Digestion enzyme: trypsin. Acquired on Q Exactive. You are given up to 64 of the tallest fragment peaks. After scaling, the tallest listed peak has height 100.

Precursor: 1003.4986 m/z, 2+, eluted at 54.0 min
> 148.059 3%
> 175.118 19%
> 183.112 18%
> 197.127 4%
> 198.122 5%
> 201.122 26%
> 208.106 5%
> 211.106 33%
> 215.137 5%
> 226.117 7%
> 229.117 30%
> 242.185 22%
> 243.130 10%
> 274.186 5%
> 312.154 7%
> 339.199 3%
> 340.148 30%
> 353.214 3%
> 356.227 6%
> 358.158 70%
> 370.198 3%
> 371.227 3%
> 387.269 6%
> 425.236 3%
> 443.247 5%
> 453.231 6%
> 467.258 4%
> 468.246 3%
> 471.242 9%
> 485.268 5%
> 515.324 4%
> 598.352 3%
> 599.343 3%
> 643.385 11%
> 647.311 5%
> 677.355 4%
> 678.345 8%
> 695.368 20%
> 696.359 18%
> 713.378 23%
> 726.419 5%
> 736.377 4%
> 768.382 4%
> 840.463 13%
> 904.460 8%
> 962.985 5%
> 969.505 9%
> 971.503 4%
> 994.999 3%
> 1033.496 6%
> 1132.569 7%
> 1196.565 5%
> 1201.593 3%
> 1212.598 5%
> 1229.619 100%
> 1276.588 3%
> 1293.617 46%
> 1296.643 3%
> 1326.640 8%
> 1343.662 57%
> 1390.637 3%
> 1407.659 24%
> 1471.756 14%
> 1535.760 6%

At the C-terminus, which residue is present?
The residue is arginine (R).

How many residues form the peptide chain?
Residue count: 17.

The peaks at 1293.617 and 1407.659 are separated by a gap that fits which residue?
The residue mass of asparagine (N) is 114.043, which matches the gap of 114.042.

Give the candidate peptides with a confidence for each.
EVELKNPYENM(+15.99)GAQLVR
P(correct): 0.99

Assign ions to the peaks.
y1 (175.118), a2 (201.122), b2-H2O (211.106), b2 (229.117), int LK (242.185), y2 (274.186), b3-H2O (340.148), int ELK-H2O (353.214), int LKN (356.227), b3 (358.158), int ELK (371.227), y3 (387.269), a4 (443.247), b4-H2O (453.231), b4 (471.242), int ELKN (485.268), y4 (515.324), y6 (643.385), y11(2+) (647.311), b6-H2O (695.368), b6-NH3 (696.359), b6 (713.378), y7-CH4SO (726.419), y13-CH4SO(2+) (736.377), y13(2+) (768.382), y8-CH4SO (840.463), y8 (904.460), y9-CH4SO (969.505), p-CH4SO(2+) (971.503), y9 (1033.496), y10-CH4SO (1132.569), y10 (1196.565), y11-CH4SO (1229.619), y11-NH3 (1276.588), y11 (1293.617), y12-CH4SO (1343.662), y12-NH3 (1390.637), y12 (1407.659), y13-CH4SO (1471.756), y13 (1535.760)

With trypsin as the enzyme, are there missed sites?
1: after K5.